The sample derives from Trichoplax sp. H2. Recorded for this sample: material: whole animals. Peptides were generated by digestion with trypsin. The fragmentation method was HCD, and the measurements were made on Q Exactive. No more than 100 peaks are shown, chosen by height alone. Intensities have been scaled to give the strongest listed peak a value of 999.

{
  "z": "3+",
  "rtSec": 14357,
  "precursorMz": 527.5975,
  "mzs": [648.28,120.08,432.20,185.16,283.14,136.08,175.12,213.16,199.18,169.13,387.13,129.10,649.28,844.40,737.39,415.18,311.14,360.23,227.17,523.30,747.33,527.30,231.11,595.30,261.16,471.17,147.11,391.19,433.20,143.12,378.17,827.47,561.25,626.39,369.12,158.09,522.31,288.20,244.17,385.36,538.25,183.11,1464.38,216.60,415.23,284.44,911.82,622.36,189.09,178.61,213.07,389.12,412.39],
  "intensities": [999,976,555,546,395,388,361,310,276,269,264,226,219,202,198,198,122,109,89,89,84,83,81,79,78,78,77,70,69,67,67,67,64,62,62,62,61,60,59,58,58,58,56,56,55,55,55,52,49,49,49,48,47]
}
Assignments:
y1 +R	175.12
y3 +PC[+57.0215]	432.20
y3^2	216.60
y4 +E	561.25
y5 +S	648.28
y7 +PV	844.40
b2 +VL	213.16
b3 +F	360.23
b5 +YV	622.36
b6 +D	737.39
y1-NH3	158.09
y3-NH3	415.18
a2	185.16
LF internal	261.16
FY-CO internal	283.14
FY internal	311.14
EPC[+57.0215]-H2O internal	369.12
YVD internal	378.17
EPC[+57.0215] internal	387.13
imm. F	120.08
imm. Y	136.08
y5 isotope	649.28
Leading candidate: VLFYVDPVSEPC[+57.0215]R [confident, 99%]
Theoretical neutral mass: 1579.7705 Da | Matched intensity: 71% | Backbone bonds with an ion: 8 of 12 | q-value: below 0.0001 | From protein: glutathione transferase (TRIADDRAFT_38086, B3S535) | Measured neutral mass: 1579.771 Da | Order not fixed by the main ion series: V1-L2, Y4-V5, P7-V8, P11-C12